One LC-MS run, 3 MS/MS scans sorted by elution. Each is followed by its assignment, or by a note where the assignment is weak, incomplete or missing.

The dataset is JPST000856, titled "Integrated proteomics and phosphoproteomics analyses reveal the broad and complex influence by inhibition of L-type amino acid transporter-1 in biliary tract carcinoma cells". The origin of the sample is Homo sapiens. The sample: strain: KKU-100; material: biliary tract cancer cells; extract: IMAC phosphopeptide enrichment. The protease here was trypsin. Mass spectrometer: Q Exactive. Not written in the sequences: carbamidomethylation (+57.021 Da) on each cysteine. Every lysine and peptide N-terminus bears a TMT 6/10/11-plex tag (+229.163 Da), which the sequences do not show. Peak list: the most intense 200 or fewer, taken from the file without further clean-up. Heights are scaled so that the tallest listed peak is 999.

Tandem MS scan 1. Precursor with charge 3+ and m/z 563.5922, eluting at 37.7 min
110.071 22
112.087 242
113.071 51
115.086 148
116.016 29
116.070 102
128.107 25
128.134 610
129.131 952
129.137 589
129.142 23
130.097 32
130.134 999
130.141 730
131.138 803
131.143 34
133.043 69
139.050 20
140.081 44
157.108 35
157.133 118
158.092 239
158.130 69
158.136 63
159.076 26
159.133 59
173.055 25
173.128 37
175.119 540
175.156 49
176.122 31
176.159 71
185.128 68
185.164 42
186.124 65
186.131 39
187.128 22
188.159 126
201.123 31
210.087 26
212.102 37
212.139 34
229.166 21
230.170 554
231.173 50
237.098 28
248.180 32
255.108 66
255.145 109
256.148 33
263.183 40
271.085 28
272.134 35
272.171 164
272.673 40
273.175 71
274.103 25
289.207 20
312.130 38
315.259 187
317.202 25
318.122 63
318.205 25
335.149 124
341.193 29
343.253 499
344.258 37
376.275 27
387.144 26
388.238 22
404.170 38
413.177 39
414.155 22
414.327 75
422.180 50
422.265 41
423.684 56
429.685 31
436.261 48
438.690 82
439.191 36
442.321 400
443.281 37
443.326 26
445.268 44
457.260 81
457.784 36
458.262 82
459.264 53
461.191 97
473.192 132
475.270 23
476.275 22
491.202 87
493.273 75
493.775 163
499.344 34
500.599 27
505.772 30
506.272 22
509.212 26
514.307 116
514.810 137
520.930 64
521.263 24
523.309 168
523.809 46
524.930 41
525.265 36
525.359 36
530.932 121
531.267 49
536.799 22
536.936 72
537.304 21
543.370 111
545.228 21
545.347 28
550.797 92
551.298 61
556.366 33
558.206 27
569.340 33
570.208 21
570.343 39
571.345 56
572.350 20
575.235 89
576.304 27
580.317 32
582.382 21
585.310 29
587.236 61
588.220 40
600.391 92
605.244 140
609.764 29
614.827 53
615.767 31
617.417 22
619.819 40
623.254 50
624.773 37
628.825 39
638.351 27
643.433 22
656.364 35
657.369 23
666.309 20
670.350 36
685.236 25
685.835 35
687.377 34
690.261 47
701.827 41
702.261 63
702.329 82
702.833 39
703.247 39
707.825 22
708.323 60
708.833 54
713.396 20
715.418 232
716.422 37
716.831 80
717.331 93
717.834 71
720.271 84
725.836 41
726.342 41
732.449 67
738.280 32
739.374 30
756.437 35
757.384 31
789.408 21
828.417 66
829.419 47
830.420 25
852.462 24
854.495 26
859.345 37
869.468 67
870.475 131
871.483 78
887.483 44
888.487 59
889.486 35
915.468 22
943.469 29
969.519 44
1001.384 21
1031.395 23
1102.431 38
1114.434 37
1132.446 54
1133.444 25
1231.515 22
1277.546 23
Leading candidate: LVTGDRNNS[+79.9663]SCR selected as M+1 - toss-up; or LVTGDRNNSS[+79.9663]CR selected as M+1 - long shot
The peaks do not settle the modification site.
Taxon: Homo sapiens
Neutral mass: 1687.755 Da (M+1 peak)
Labelled peaks, taking the likeliest candidate:
175.119	y1
335.149	y2
422.180	y3
343.253	b1
442.321	b2
543.370	b3
600.391	b4
715.418	b5
436.261	b6^2+
157.108	y1-H2O
158.092	y1-NH3
318.122	y2-NH3
404.170	y3-H2O
491.202	y4-H3PO4
605.244	y5-H3PO4
525.359	b3-H2O
582.382	b4-H2O
854.495	b6-NH3
315.259	a1
414.327	a2
274.103	int. TGD
112.087	immonium R-NH3
133.043	immonium C(cam)
230.170	tag ion
128.134	reporter ion
129.131	reporter ion
129.137	reporter ion
129.142	reporter ion
130.134	reporter ion
130.141	reporter ion
131.138	reporter ion
131.143	reporter ion
176.122	y1 isotope
231.173	tag ion isotope
344.258	b1 isotope
443.326	b2 isotope
716.422	b5 isotope

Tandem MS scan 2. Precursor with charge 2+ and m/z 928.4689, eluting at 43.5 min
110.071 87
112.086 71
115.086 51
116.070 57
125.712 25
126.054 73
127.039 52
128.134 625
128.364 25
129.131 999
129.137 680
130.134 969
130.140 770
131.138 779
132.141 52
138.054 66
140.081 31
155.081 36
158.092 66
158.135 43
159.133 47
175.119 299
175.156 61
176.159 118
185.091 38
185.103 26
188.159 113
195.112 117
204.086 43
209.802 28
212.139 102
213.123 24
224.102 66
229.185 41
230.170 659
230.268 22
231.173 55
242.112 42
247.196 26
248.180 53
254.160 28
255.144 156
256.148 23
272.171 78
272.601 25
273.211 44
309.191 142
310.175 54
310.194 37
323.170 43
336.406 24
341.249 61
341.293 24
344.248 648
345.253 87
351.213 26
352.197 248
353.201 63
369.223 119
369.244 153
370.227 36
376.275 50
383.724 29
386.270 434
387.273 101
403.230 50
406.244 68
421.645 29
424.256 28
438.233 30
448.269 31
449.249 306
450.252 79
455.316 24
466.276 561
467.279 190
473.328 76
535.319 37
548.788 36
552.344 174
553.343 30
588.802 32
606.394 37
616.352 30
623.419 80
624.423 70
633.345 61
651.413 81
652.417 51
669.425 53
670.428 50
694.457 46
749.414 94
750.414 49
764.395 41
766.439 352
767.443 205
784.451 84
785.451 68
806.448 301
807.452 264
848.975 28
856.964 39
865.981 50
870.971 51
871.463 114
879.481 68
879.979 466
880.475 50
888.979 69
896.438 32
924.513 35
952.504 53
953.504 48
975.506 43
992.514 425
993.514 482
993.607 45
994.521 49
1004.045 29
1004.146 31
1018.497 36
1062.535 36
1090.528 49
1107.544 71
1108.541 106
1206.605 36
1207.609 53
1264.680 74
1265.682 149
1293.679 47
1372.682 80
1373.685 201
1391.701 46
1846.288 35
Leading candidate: RPS[+79.9663]VN[+0.9840]GEPGSVPPPR - very likely
Modifications: phosphorylation on S3 and deamidation on N5
Calculated mass: 1854.9192 Da
Intensity explained: 66%
Taxon: Homo sapiens
Neutral mass: 1854.923 Da
Order not fixed by the main ion series: P2-S3, G6-E7, P8-V11
Labelled peaks:
175.119	y1
272.171	y2
369.223	y3
466.276	y4
806.448	y8
992.514	y10
1107.544	y11
1206.605	y12
386.270	b1
158.092	y1-NH3
254.160	y2-H2O
255.144	y2-NH3
351.213	y3-H2O
352.197	y3-NH3
449.249	y4-NH3
1372.682	y14-H3PO4
552.344	b3-H3PO4
651.413	b4-H3PO4
766.439	b5-H3PO4
952.504	b7-H3PO4
879.481	precursor-H3PO4^2+
224.102	int. PGS-H2O
242.112	int. PGS
438.233	int. PGSVP
112.086	immonium R-NH3
230.170	tag ion
128.134	reporter ion
129.131	reporter ion
129.137	reporter ion
130.134	reporter ion
130.140	reporter ion
131.138	reporter ion
132.141	reporter ion isotope
231.173	tag ion isotope
256.148	y2-NH3 isotope
353.201	y3-NH3 isotope
370.227	y3 isotope
387.273	b1 isotope
450.252	y4-NH3 isotope
467.279	y4 isotope
553.343	b3-H3PO4 isotope
652.417	b4-H3PO4 isotope
767.443	b5-H3PO4 isotope
807.452	y8 isotope
953.504	b7-H3PO4 isotope
993.514	y10 isotope
994.521	y10 2nd isotope
1207.609	y12 isotope

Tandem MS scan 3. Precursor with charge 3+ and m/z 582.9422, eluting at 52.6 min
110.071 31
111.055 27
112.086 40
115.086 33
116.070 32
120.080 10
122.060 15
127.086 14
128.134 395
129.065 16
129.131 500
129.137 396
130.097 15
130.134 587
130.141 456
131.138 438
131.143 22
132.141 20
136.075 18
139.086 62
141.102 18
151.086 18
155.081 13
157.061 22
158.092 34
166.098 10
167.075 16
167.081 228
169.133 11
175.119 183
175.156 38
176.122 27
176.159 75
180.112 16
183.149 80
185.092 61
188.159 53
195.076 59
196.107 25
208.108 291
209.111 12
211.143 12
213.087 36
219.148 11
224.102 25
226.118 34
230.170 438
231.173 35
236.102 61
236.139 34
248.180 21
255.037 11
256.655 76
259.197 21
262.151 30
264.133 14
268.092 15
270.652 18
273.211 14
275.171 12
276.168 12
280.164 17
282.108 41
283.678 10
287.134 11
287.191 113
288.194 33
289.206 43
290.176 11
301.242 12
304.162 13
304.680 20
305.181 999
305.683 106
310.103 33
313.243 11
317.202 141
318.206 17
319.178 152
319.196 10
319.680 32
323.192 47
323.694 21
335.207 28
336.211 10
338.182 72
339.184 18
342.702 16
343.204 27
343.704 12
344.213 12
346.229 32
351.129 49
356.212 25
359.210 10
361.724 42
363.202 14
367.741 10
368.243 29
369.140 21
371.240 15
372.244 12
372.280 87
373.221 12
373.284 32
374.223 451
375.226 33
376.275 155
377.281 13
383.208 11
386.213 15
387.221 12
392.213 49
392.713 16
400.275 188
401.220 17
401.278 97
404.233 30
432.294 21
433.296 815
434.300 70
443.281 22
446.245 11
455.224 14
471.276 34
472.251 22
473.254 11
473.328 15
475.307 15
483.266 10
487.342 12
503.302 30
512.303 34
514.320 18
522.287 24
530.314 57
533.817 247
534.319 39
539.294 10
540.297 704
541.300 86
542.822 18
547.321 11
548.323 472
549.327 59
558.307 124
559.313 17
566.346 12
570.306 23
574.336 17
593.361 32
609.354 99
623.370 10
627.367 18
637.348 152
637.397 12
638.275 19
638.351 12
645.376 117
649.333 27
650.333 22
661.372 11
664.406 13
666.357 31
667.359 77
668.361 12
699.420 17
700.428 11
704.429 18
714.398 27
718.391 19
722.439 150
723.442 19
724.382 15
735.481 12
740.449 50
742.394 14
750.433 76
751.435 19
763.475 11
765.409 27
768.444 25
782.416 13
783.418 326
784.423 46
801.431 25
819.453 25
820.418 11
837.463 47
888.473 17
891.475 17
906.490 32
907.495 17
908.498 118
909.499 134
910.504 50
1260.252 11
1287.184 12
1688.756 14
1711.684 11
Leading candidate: SGPSPLS[+79.9663]S[+79.9663]PN[+0.9840]GK - very likely
Modifications: phosphorylation on S7, phosphorylation on S8 and deamidation on N10
Calculated mass: 1745.8044 Da
Intensity explained: 52%
Taxon: Homo sapiens
Neutral mass: 1745.805 Da
Order not fixed by the main ion series: P5-L6
Labelled peaks:
376.275	y1
433.296	y2
548.323	y3
645.376	y4
323.192	y4^2+
317.202	b1
374.223	b2
471.276	b3
558.307	b4
768.444	b6
530.314	y3-H2O
627.367	y4-H2O
714.398	y5-H3PO4
356.212	b2-H2O
540.297	b4-H2O
637.348	b5-H2O
750.433	b6-H2O
837.463	b7-H3PO4
289.206	a1
346.229	a2
443.281	a3
740.449	a6
230.170	tag ion
128.134	reporter ion
129.131	reporter ion
129.137	reporter ion
130.134	reporter ion
130.141	reporter ion
131.138	reporter ion
131.143	reporter ion
132.141	reporter ion isotope
231.173	tag ion isotope
318.206	b1 isotope
323.694	y4^2+ isotope
375.226	b2 isotope
377.281	y1 isotope
434.300	y2 isotope
541.300	b4-H2O isotope
549.327	y3 isotope
559.313	b4 isotope
638.351	b5-H2O isotope
751.435	b6-H2O isotope